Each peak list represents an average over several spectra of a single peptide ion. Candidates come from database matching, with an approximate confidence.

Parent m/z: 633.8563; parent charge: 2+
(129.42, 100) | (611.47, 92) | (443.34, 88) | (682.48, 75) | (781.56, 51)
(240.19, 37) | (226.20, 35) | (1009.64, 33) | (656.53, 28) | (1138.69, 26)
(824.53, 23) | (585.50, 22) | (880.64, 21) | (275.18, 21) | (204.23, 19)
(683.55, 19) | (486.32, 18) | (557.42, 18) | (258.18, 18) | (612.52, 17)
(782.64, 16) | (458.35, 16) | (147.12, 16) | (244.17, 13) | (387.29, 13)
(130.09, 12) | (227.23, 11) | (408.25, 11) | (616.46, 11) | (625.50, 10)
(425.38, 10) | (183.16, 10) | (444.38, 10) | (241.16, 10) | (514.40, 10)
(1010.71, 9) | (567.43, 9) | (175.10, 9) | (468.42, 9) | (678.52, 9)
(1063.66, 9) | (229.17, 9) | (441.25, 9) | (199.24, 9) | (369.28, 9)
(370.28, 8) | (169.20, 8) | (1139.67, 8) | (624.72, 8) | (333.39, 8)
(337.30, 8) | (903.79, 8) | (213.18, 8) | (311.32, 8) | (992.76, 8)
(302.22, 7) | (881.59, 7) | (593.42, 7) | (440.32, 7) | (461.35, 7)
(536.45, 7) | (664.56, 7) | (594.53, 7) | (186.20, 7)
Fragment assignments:
y_1 +K 147.12
y_2 +G 204.23
y_3 +A 275.18
y_5 +PA 443.34
y_6 +A 514.40
y_7 +P 611.47
y_8 +A 682.48
y_9 +V 781.56
y_10 +V 880.64
y_11 +E 1009.64
y_12 +E 1138.69
b_2 +KE 258.18
b_3 +E 387.29
b_4 +V 486.32
b_5 +V 585.50
b_6 +A 656.53
b_8 +PA 824.53
b_9++ +P 461.35
b_11 +AA 1063.66
y_2-H2O 186.20
y_5-H2O 425.38
y_7-H2O 593.42
y_8-H2O 664.56
b_2-H2O 240.19
b_3-H2O 369.28
b_4-H2O 468.42
b_5-H2O 567.43
a_4 458.35
a_5 557.42
y_5 13C 444.38
y_7 13C 612.52
y_8 13C 683.55
y_9 13C 782.64
y_10 13C 881.59
y_11 13C 1010.71
y_12 13C 1139.67
Top hit: KEEVVAPAPAAGK [very high, 99%]
Formula: C56H95N15O18
Bonds covered: 12 of 12
Residues whose order the peaks leave open: none

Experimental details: The sample was sourced from Zea mays. The data were collected using HCD fragmentation. The fragment scans are low resolution (about ±0.5 m/z).